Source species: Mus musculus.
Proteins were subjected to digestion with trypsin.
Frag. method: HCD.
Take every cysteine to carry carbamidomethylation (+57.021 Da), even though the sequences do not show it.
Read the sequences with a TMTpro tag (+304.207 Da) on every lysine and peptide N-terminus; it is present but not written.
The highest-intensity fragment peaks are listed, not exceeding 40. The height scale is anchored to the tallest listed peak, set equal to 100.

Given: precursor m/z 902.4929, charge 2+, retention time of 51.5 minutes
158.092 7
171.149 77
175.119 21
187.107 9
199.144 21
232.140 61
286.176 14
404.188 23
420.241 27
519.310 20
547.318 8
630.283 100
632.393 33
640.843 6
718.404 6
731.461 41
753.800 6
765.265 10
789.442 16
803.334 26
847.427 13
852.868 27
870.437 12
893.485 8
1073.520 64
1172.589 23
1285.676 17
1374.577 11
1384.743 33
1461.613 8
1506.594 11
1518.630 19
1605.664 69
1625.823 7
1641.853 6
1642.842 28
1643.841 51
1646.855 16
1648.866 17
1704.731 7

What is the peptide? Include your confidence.
DVIVPENGETIGTR
Chance of being right: 0.99
Not ruled out: none found

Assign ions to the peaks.
158.092: y1-NH3+ | 175.119: y1+ | 420.241: b1+ | 519.310: b2+ | 547.318: y5+ | 632.393: b3+ | 731.461: b4+ | 847.427: y8+ | 893.485: parent-H2O++ | 1073.520: y10+ | 1172.589: y11+ | 1285.676: y12+ | 1384.743: y13+

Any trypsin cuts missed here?
No.

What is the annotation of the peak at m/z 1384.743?
Peak m/z 1384.743 -> y13+: the last 13 residues (VIVPENGETIGTR), charge 1+.

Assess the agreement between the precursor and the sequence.
Calculated m/z 902.4922 implies an error of +0.8 ppm.

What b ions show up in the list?
b1, b2, b3 and b4.